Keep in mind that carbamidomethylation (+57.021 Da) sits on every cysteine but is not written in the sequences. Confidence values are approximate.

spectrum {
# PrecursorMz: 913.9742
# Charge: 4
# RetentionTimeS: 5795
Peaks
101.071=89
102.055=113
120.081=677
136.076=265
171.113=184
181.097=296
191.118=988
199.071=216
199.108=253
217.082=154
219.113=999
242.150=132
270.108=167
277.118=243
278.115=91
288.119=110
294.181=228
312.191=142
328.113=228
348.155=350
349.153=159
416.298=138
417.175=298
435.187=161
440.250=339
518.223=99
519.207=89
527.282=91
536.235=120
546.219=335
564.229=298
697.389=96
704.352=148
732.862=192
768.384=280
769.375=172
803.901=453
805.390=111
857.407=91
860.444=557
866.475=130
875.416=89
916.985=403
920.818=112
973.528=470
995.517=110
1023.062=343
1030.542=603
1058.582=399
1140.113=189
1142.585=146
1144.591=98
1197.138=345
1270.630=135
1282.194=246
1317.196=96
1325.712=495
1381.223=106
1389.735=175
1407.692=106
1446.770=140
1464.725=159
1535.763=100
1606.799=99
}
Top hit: AFESEPTLQSGINYAVLLLAAGHQFESSFELRK
Probability correct: 99%
Modified residues: none | Molecular formula: C166H254N42O51 | Monoisotopic mass: 3651.8573 Da | Mass error: +2.8 ppm | Matched intensity: 90% | Cleavages seen: 22 of 32 | Taxon: Homo sapiens | Measured neutral mass: 3651.868 Da | Order not fixed by the main ion series: A1-F2, P6-L8, G11-I12, H23-Q24, S27-E30, L31-K33
Assignments:
m/z 219.113: b2
m/z 191.118: a2
m/z 120.081: immonium F
m/z 1030.542: y28(3+)
m/z 860.444: y15(2+)
m/z 1325.712: y24(2+)
m/z 973.528: y17(2+)
m/z 803.901: y14(2+)
m/z 916.985: y16(2+)
m/z 1058.582: y19(2+)
m/z 348.155: b3
m/z 1197.138: y21(2+)
m/z 1023.062: y18(2+)
m/z 440.250: PTLQ internal
m/z 546.219: b5-H2O
m/z 417.175: b4-H2O
m/z 564.229: b5
m/z 181.097: PT-H2O internal
m/z 768.384: y13(2+)
m/z 136.076: immonium Y
m/z 199.108: PT internal
m/z 1282.194: y23(2+)
m/z 277.118: FE internal
m/z 294.181: PTL-H2O internal
m/z 199.071: ES-H2O internal
m/z 732.862: y12(2+)
m/z 1140.113: y20(2+)
m/z 171.113: GI internal
m/z 1389.735: y25(2+)
m/z 435.187: b4
m/z 349.153: NYA internal
m/z 1464.725: y12
m/z 217.082: ES internal
m/z 704.352: y11(2+)
m/z 1142.585: y9
m/z 312.191: PTL internal
m/z 416.298: y3
m/z 242.150: LQ internal
m/z 866.475: y7
m/z 536.235: a5
m/z 102.055: immonium E
m/z 995.517: y8
m/z 1407.692: y11
m/z 1381.223: y25-NH3(2+)
m/z 1535.763: y13
m/z 1606.799: y14
m/z 1317.196: y24-NH3(2+)
m/z 857.407: b8-H2O
m/z 278.115: NY internal
m/z 527.282: PTLQS internal
m/z 875.416: b8
m/z 101.071: immonium Q

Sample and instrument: The sample was prepared from Homo sapiens. Affinity or immunoprecipitation of ASK complexes from cell lysates, tryptic digestion, stable isotope-labelled peptide standards; size exclusion fractionation; LC-MS/MS on Q Exactive Plus with discovery and parallel reaction monitoring acquisition. Sample details: tag: HA. Peptides were produced with trypsin as the protease. Fragmentation used: HCD.